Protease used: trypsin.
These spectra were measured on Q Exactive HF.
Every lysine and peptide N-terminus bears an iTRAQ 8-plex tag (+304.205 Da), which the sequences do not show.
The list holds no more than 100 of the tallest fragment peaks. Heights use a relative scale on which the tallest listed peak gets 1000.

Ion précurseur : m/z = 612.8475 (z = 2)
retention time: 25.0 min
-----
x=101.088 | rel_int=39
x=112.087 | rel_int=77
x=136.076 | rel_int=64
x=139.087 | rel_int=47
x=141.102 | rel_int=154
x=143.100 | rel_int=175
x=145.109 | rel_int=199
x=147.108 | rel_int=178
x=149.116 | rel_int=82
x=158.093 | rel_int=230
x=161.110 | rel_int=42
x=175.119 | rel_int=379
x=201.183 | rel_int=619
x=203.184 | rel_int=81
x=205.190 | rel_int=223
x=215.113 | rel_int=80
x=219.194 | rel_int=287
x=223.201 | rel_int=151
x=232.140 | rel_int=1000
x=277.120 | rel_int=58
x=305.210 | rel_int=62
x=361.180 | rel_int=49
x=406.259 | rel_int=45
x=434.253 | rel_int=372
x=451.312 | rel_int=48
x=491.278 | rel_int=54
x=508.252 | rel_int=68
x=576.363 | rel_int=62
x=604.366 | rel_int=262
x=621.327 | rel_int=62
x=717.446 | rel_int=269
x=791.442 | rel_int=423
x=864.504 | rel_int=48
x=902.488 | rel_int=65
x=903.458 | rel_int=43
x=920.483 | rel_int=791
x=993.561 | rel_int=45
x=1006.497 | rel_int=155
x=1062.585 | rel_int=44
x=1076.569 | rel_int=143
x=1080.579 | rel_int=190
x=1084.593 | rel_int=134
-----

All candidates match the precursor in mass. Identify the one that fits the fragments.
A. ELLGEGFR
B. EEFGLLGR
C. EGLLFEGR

The answer is C. Per candidate, the matched b and y ions number 5 for A, 5 for B and 12 for C.

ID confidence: confident, 99%
Peak identities: 175.12 = y1, 232.14 = y2, 361.18 = y3, 508.25 = y4, 621.33 = y5, 791.44 = y7, 434.25 = b1, 491.28 = b2, 604.37 = b3, 717.45 = b4, 864.50 = b5, 993.56 = b6, 158.09 = y1-NH3, 215.11 = y2-NH3, 406.26 = a1, 576.36 = a3, 277.12 = FE internal, 112.09 = Imm-R-NH3